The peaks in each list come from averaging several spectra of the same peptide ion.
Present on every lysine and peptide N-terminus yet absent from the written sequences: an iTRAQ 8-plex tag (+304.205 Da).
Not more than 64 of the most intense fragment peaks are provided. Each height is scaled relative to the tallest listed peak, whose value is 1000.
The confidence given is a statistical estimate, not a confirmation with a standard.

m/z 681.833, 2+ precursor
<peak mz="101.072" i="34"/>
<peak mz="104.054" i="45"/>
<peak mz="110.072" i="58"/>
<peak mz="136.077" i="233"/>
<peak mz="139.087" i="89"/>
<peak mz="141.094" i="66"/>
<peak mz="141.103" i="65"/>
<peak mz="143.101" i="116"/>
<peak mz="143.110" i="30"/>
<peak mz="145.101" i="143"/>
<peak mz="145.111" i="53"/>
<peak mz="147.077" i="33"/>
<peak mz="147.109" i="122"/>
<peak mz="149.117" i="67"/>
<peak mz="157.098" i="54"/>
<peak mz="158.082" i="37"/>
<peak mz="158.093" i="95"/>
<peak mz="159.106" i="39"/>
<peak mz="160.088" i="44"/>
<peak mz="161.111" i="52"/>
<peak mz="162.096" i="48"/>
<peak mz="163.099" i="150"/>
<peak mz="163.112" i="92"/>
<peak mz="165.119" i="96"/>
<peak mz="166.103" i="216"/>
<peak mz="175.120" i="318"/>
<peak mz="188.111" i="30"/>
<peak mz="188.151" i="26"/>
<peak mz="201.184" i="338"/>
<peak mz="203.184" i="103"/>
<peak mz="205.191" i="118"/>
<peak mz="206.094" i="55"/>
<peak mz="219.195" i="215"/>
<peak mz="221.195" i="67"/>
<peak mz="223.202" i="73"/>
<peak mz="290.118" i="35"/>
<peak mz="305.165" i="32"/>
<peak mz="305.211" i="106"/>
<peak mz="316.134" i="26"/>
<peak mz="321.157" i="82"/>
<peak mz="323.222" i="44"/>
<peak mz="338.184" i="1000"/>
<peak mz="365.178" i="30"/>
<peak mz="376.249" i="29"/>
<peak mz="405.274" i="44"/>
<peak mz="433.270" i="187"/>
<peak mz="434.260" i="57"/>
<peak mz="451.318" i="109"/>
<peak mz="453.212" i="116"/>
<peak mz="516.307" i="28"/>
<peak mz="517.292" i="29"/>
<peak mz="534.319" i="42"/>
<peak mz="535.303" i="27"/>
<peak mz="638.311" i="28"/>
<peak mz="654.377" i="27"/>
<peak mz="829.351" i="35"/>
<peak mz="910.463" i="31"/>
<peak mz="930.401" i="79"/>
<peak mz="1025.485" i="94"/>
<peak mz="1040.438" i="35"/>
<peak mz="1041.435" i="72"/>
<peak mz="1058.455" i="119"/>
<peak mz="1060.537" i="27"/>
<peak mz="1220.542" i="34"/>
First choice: QTFNDDYR
Confidence in the match: almost certain, 99%
Mods: only the fixed ones; Molecular formula: C52[13C]7H87N16[15N]O20; Theoretical neutral mass: 1361.6518 Da; Intensity explained: 42%
Matched peaks: {"y_2": 338.184, "y_1": 175.120, "imm. Y": 136.077, "b_1": 433.270, "y_3": 453.212, "tag ion": 305.211, "y_1-NH3": 158.093, "b_6": 1025.485, "y_2-NH3": 321.157, "y_7": 930.401, "a_1": 405.274, "b_2": 534.319, "y_6": 829.351, "imm. Q": 101.072, "b_5": 910.463, "b_2-NH3": 517.292, "b_2-H2O": 516.307}

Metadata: The biological source of the sample is Escherichia coli. Ions fragmented via HCD.